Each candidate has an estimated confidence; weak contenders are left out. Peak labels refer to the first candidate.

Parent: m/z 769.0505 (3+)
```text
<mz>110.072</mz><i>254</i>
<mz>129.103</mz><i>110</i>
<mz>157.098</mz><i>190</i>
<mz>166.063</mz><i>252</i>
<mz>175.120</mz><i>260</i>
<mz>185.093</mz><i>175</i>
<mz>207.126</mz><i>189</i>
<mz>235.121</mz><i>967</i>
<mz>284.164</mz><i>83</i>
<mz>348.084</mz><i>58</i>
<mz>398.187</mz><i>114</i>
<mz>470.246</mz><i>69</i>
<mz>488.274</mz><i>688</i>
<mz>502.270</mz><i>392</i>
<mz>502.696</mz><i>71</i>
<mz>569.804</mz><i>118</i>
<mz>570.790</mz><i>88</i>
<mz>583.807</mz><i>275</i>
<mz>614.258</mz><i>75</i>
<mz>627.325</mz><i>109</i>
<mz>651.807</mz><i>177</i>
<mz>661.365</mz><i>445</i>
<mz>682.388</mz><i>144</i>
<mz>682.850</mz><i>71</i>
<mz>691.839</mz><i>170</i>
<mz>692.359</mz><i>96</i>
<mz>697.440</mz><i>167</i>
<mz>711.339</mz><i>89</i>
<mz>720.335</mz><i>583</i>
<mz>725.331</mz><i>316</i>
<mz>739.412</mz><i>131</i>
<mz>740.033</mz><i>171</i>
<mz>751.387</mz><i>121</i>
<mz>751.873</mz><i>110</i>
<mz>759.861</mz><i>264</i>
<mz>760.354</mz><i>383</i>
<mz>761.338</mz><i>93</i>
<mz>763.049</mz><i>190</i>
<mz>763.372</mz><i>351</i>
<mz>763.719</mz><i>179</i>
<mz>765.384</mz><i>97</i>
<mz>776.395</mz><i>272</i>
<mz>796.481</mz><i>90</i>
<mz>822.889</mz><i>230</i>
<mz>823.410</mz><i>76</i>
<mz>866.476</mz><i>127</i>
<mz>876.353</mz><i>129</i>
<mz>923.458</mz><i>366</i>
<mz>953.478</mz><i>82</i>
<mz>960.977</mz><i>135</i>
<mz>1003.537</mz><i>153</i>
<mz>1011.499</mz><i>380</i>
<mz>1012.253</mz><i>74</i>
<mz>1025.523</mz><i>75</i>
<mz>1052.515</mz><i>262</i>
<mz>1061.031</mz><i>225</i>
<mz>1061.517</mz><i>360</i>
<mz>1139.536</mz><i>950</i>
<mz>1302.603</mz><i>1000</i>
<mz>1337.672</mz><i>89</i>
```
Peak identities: Imm-H 110.072, a2 157.098, y1 175.120, b2 185.093, internal PH-28 207.126, internal PH 235.121, b3 284.164, internal PHY 398.187, b9^2+ 502.270, b10^2+ 583.807, internal PHYSE 614.258, b11^2+ 627.325, y10^2+ 651.807, y5 661.365, b12-18^2+ 682.850, b12^2+ 691.839, y11-18^2+ 711.339, y11^2+ 720.335, y12-18^2+ 759.861, y12-17^2+ 760.354, prec-18^3+ 763.049, prec-17^3+ 763.372, b13^2+ 765.384, y6 776.395, b14^2+ 822.889, b8 866.476, y7 923.458, y15^2+ 960.977, b9 1003.537, y16^2+ 1011.499, y8 1052.515, y17^2+ 1061.031, y9 1139.536, y10 1302.603
ID: SPVTLRDPHYSEFDTQKER [0.99]
Modifications: none
Chemical formula: C100H153N29O34
Share of listed intensity explained: 72%
Bonds covered: 11 of 18
From protein: Uncharacterized protein (DEACI_2570, A0A8S0W8L4)
Residues: 12-30
Measured neutral mass: 2304.130 Da

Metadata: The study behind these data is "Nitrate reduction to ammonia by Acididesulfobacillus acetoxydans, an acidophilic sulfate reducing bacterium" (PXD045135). The sample was taken from Acididesulfobacillus acetoxydans. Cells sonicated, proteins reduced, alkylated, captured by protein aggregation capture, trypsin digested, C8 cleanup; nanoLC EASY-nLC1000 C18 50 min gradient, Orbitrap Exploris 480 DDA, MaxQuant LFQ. Experimental condition: strain: DSM 29876; material: cells; medium: anoxic basal medium with glycerol and yeast extract; time: mid-exponential phase; treatment: nitrate as electron acceptor (20 mM nitrate). Digestion of the proteins employed trypsin. For these measurements the instrument was Orbitrap Exploris 480 and fragmentation was done by HCD.